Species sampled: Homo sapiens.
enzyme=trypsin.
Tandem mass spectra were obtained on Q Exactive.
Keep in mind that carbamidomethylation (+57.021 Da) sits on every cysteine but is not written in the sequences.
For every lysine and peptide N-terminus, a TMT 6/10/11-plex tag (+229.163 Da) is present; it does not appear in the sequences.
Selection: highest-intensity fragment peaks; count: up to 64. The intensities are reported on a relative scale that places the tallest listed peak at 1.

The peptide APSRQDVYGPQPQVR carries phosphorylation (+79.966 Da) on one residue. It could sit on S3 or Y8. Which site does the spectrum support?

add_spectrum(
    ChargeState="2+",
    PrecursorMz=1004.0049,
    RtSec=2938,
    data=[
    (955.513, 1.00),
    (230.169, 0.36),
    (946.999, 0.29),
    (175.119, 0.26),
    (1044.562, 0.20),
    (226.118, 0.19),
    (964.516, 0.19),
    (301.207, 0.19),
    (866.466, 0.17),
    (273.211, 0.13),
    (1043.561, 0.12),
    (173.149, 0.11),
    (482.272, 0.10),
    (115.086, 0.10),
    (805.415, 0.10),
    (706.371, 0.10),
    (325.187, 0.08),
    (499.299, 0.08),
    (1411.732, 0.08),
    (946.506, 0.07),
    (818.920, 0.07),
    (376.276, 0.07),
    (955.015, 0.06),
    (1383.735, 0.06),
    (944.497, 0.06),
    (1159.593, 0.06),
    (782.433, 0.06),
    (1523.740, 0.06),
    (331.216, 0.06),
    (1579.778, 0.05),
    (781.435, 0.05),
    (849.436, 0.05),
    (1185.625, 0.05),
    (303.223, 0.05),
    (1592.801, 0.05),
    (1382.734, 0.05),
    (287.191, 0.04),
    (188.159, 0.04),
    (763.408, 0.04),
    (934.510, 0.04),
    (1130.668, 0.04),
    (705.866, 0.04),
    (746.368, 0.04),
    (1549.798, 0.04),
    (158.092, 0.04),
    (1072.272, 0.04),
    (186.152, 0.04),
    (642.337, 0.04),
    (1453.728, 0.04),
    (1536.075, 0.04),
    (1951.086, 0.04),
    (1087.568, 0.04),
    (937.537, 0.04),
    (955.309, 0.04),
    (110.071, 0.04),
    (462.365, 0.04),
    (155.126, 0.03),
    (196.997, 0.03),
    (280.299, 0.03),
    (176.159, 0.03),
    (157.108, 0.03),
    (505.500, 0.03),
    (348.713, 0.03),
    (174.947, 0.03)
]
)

Result: site S3, APS[Phospho]RQDVYGPQPQVR. S3 accounts for y8 at 944.497 and y9 at 1043.561, which Y8 cannot do.

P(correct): 0.99
Interpreted peaks: 157.108 = y1-H2O, 158.092 = y1-NH3, 175.119 = y1, 230.169 = whole tag, 273.211 = a1, 301.207 = b1, 325.187 = internal-PQV, 482.272 = y4-NH3, 499.299 = y4, 705.866 = b11-H3PO4^2+, 781.435 = y7, 866.466 = b6-H3PO4, 944.497 = y8, 955.015 = prec-H3PO4^2+, 1043.561 = y9, 1185.625 = b9-H3PO4